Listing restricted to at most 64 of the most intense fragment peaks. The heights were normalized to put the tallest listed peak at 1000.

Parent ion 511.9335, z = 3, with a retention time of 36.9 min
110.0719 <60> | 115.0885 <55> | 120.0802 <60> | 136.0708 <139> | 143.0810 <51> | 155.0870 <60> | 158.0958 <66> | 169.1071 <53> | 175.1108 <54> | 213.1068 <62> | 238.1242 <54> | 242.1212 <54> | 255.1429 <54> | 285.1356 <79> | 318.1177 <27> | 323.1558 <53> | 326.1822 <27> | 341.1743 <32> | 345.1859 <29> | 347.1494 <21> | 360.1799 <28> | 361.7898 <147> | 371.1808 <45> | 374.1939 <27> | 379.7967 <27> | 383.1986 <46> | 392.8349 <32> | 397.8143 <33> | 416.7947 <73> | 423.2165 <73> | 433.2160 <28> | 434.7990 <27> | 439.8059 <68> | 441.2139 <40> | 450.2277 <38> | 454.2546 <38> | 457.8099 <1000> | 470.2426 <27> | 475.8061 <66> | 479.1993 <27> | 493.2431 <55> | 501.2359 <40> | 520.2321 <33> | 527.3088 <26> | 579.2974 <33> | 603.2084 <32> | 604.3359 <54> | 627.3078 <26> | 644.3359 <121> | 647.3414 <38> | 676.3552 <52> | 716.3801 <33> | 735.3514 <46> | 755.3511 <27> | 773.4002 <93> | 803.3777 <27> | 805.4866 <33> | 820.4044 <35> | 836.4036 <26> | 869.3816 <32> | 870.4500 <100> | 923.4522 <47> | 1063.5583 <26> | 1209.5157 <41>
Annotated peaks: y(6) 716.3801, y(7) 773.4002, y(8) 870.4500, b(2) 143.0810, a(2) 115.0885, immonium H 110.0719, immonium F 120.0802
First choice: AAPNAAPAPGSVFHAR
Est. probability: 90%
Elemental formula: C68H104N22O19
Share of listed intensity explained: 11%
Taxon: Corynebacterium glutamicum
Observed mass: 1532.779 Da
Order not shown by the fragments: P3-A8, S11-R16

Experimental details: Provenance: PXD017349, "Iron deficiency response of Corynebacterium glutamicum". Sample organism: Corynebacterium glutamicum ATCC 13032. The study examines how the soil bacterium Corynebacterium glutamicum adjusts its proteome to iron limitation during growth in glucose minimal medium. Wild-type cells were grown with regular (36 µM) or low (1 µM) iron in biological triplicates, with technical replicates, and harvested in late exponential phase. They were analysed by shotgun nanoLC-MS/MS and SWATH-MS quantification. Cells disrupted by bead beating; soluble proteins digested in solution with trypsin; ultrafiltered through a 10 kDa filter; nanoLC-MS/MS shotgun (DDA) and SWATH-MS on a TripleTOF 6600. Sample conditions: strain: ATCC 13032; genotype: wild type; material: cells; medium: glucose minimal medium; time: late exponential phase; treatment: regular iron; dose: 36 µM iron. Proteolytic enzyme: trypsin. Source instrument: TripleTOF 6600.